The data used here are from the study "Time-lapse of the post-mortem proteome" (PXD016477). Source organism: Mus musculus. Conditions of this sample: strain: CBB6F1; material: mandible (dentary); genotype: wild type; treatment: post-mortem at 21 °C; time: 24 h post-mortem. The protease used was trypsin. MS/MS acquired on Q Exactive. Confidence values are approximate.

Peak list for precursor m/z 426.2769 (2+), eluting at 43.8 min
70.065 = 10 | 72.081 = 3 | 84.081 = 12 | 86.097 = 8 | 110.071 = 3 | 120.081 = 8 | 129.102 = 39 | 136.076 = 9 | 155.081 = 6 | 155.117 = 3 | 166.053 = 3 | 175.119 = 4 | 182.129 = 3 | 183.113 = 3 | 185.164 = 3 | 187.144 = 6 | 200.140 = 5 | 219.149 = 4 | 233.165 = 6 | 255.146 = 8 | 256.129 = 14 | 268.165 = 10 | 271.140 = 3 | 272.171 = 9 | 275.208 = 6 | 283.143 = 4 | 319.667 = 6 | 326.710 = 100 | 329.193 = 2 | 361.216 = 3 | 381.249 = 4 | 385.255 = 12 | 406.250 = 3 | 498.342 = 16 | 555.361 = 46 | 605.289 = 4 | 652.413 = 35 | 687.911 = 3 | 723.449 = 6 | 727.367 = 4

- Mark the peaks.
  175.119 (y1), 272.171 (y2), 385.255 (y3), 498.342 (y4), 555.361 (y5), 652.413 (y6), 326.710 (y6 2+), 723.449 (y7), 200.140 (b2), 255.146 (y2-NH3), 182.129 (b2-H2O), 183.113 (b2-NH3), 155.081 (internal-PG), 268.165 (internal-PGI), 381.249 (internal-PGII), 70.065 (imm(P)), 84.081 (imm(K-NH3)), 86.097 (imm(L/I))

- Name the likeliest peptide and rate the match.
  KAPGIIPR
ID confidence: 0.99